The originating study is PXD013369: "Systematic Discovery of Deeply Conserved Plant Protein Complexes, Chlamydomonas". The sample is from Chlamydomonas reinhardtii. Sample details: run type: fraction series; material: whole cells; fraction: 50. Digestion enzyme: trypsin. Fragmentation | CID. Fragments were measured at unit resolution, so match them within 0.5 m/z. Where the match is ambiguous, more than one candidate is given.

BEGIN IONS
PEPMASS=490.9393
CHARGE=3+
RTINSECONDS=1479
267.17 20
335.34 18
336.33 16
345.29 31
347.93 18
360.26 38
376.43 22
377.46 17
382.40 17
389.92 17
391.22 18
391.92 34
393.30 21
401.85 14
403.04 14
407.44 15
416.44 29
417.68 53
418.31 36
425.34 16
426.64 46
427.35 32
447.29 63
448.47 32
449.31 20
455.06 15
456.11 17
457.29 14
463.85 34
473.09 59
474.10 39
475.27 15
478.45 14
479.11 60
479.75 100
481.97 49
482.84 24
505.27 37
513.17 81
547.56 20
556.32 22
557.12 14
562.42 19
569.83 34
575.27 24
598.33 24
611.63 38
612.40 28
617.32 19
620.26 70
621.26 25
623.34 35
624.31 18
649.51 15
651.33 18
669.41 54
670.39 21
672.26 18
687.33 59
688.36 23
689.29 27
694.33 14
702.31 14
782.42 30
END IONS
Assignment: KGEGIIALNQSANR
Probability: 99%
PTMs: none
Elemental formula: C61H107N21O21
Theoretical neutral mass: 1469.7950 Da
Explained intensity: 25%
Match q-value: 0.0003
Residues the ladder does not order: K1-I6, A12-R14
Assignments: 335.34 -> b7²⁺ | 360.26 -> y3 | 391.92 -> b8²⁺ | 401.85 -> y7²⁺ | 447.29 -> y4 | 513.17 -> b10²⁺ | 556.32 -> b11²⁺ | 575.27 -> y5 | 598.33 -> b6 | 669.41 -> b7 | 670.39 -> b7 isotope | 672.26 -> y13²⁺ or y6-NH3 | 689.29 -> y6 | 782.42 -> b8